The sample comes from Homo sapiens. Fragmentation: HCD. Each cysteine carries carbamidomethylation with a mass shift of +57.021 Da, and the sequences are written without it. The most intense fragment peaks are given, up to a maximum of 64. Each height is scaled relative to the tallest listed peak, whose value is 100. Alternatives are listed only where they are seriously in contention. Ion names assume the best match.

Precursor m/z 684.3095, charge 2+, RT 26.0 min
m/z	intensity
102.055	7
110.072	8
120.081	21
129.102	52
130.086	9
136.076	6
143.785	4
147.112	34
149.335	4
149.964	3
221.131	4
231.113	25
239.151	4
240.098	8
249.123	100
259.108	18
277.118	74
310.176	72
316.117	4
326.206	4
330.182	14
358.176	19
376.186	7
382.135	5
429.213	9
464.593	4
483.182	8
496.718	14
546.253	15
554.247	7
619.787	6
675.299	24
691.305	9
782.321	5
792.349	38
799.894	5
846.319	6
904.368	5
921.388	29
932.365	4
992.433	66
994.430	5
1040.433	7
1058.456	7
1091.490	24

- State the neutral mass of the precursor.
  First m/z − 1.00728, then × 2: 1366.604 Da.

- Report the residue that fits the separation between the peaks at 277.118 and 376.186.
  That is a gap of 99.068, so it matches valine (V) (residue mass 99.068).

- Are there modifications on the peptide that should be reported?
  Negative.

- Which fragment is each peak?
  147.112 [y1 +K], 310.176 [y2 +Y], 554.247 [y4 +ED], 691.305 [y5 +H], 792.349 [y6 +T], 921.388 [y7 +E], 992.433 [y8 +A], 496.718 [y8^2+], 1091.490 [y9 +V], 546.253 [y9^2+], 619.787 [y10^2+ +F], 277.118 [b2 +EF], 376.186 [b3 +V], 1058.456 [b9], 129.102 [y1-H2O], 130.086 [y1-NH3], 904.368 [y7-NH3], 259.108 [b2-H2O], 358.176 [b3-H2O], 429.213 [b4-H2O], 1040.433 [b9-H2O], 102.055 [a1], 249.123 [a2], 675.299 [parent-H2O^2+], 382.135 [HED internal], 483.182 [THED internal], 110.072 [immonium H], 120.081 [immonium F], 136.076 [immonium Y]

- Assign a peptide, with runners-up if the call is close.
  EFVAETHEDYK (0.99)

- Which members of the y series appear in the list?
  y1, y2, y4, y5, y6, y7, y8, y9 and y10.

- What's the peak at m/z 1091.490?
  m/z 1091.490 corresponds to y9, i.e. the last 9 residues (VAETHEDYK), charge 1+.

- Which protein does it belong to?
  Arf-GAP with SH3 domain, ANK repeat and PH domain-containing protein 2 (ASAP2, O43150), residues 9 to 19.